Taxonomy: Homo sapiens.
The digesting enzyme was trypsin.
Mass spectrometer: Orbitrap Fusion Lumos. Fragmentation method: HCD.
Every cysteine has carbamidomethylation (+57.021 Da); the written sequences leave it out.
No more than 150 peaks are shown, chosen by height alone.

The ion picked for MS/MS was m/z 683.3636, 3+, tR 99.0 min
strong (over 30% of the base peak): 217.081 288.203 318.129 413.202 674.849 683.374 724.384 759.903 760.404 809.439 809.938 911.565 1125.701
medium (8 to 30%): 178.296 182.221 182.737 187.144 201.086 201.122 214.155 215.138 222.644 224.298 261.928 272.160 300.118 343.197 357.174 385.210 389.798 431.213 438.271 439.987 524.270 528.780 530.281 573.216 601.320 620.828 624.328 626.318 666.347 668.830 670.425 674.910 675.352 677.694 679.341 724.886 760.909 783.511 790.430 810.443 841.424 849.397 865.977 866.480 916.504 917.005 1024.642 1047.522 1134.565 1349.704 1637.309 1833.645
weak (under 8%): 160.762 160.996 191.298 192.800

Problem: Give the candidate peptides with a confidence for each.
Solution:
1. TDTLVAVTISEGAHHLDLR: near certain

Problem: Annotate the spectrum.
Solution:
y14²⁺+i: 760.404
y14²⁺: 759.903
y15²⁺: 809.439
y15²⁺+i: 809.938
y2: 288.203
y13²⁺: 724.384
b2: 217.081
y12²⁺: 674.849
b3: 318.129
b4-H2O: 413.202
y14²⁺+2i: 760.909
y10: 1134.565
b4: 431.213
y17²⁺: 916.504
y15²⁺+2i: 810.443
b3-H2O: 300.118
y12²⁺+i: 675.352
y17²⁺+i: 917.005
y11²⁺: 624.328
internal TL: 215.138
y13²⁺+i: 724.886
y6: 790.430
b6: 601.320
internal TL-CO: 187.144
y9: 1047.522
b5: 530.281
y16²⁺: 865.977
y9²⁺: 524.270
internal VT: 201.122
internal AVT: 272.160